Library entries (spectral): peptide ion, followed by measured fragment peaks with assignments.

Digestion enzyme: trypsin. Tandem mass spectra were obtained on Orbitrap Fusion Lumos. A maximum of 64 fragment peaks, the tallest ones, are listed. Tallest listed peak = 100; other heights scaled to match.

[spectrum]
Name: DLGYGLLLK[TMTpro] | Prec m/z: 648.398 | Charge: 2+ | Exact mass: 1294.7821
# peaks
moz:136.0755; relInt:17; annotation:imm(Y)
moz:201.1230; relInt:15; annotation:a2
moz:203.3072; relInt:5
moz:226.8189; relInt:97
moz:226.8338; relInt:9
moz:229.1179; relInt:15; annotation:b2
moz:230.1693; relInt:6
moz:269.1847; relInt:7
moz:278.1126; relInt:11; annotation:internal GYG
moz:284.1975; relInt:6; annotation:internal GLL
moz:286.1388; relInt:22; annotation:b3
moz:305.2137; relInt:12; annotation:cleaved tag
moz:331.4979; relInt:4
moz:354.2007; relInt:10
moz:388.2874; relInt:9
moz:396.4740; relInt:5
moz:404.2790; relInt:6
moz:413.6789; relInt:5
moz:418.2974; relInt:6
moz:434.2536; relInt:7
moz:451.3195; relInt:80; annotation:y1
moz:476.2843; relInt:6
moz:477.1826; relInt:6
moz:478.2307; relInt:9; annotation:a5
moz:489.2672; relInt:5
moz:506.2247; relInt:11; annotation:b5
moz:564.4028; relInt:100; annotation:y2
moz:565.3669; relInt:6
moz:574.2874; relInt:8
moz:604.3615; relInt:9
moz:612.4316; relInt:5
moz:619.3068; relInt:7; annotation:b6
moz:638.5206; relInt:5
moz:677.4869; relInt:46; annotation:y3
moz:689.4146; relInt:10
moz:697.3887; relInt:8
moz:745.5862; relInt:9
moz:790.5713; relInt:13; annotation:y4
moz:847.5890; relInt:27; annotation:y5
moz:1139.6750; relInt:6
moz:1270.0392; relInt:6
Estimated probability: 0.99

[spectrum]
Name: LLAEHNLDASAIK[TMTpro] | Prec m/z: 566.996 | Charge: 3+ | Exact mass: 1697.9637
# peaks
moz:110.0711; relInt:3; annotation:imm(H)
moz:157.1334; relInt:3
moz:199.1802; relInt:12; annotation:a2
moz:212.1030; relInt:1
moz:226.8119; relInt:3
moz:226.8280; relInt:6
moz:227.1750; relInt:7; annotation:b2
moz:230.1699; relInt:5
moz:246.1443; relInt:2
moz:252.1080; relInt:3; annotation:internal HN
moz:256.0923; relInt:1
moz:282.7052; relInt:4; annotation:y2^2
moz:286.1392; relInt:5
moz:305.2139; relInt:4; annotation:cleaved tag
moz:320.1353; relInt:1; annotation:internal AEH-H2O
moz:338.1455; relInt:3; annotation:internal AEH
moz:357.1761; relInt:5
moz:381.1507; relInt:1; annotation:internal EHN
moz:382.2258; relInt:2
moz:388.2874; relInt:3
moz:404.2817; relInt:2
moz:414.1979; relInt:8; annotation:internal NLDA
moz:450.3171; relInt:6
moz:451.3194; relInt:100; annotation:y1
moz:452.1880; relInt:4; annotation:internal AEHN
moz:453.7373; relInt:5; annotation:b8^2
moz:461.3045; relInt:1
moz:480.2200; relInt:5; annotation:internal HNLD
moz:522.3576; relInt:7
moz:523.7654; relInt:2; annotation:b10-H2O^2
moz:536.3188; relInt:3; annotation:a5
moz:551.2565; relInt:2
moz:564.3187; relInt:3; annotation:b5
moz:564.4031; relInt:32; annotation:y2
moz:565.2711; relInt:6
moz:609.2607; relInt:3
moz:620.2821; relInt:3
moz:621.4256; relInt:7
moz:635.4404; relInt:9; annotation:y3
moz:663.2725; relInt:1
moz:678.3558; relInt:9; annotation:b6
moz:680.2987; relInt:14
moz:690.4115; relInt:4
moz:722.4736; relInt:4; annotation:y4
moz:751.3334; relInt:5
moz:763.4450; relInt:2; annotation:a7
moz:789.4762; relInt:3
moz:791.4407; relInt:5; annotation:b7
moz:793.3807; relInt:5
moz:820.3567; relInt:8
moz:838.3693; relInt:2
moz:864.4201; relInt:4
moz:889.4412; relInt:2; annotation:b8-NH3
moz:891.3948; relInt:2
moz:906.4659; relInt:11; annotation:b8
moz:908.5353; relInt:2; annotation:y6
moz:933.4418; relInt:5
moz:951.4518; relInt:1
moz:977.5005; relInt:7; annotation:b9
moz:1004.4813; relInt:1
moz:1046.5250; relInt:12; annotation:b10-H2O
moz:1064.5336; relInt:3; annotation:b10
moz:1117.5632; relInt:5; annotation:b11-H2O
moz:1135.5629; relInt:3; annotation:b11
Estimated probability: 0.99